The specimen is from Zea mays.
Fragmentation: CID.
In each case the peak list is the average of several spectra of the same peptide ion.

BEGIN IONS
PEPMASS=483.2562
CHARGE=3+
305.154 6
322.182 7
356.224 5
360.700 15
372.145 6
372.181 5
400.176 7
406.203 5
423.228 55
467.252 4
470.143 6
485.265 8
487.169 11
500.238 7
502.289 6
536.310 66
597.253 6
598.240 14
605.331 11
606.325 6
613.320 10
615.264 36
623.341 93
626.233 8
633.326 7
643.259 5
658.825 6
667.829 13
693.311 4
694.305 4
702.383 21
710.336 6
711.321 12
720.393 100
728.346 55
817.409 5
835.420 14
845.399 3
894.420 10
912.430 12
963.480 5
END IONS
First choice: IKNEQDPSLTFR
Conf.: very high, 99%
Modifications: none | Calculated mass: 1446.7467 Da | Intensity explained: 84% | Residues whose order the peaks leave open: K2-N3, F11-R12
Ions assigned: [(305.154, "y2-17"), (322.182, "y2"), (356.224, "b3"), (360.700, "y6(2+)"), (372.145, "NEQ internal"), (372.181, "KNE internal"), (406.203, "y3-17"), (423.228, "y3"), (467.252, "b4-18"), (485.265, "b4"), (487.169, "NEQD internal"), (500.238, "KNEQ internal"), (536.310, "y4"), (605.331, "y5-18"), (606.325, "y5-18 iso1"), (613.320, "b5"), (623.341, "y5"), (658.825, "y11-18(2+)"), (667.829, "y11(2+)"), (702.383, "y6-18"), (710.336, "b6-18"), (711.321, "b6-17"), (720.393, "y6"), (728.346, "b6"), (817.409, "y7-18"), (835.420, "y7"), (894.420, "b8-18"), (912.430, "b8"), (963.480, "y8")]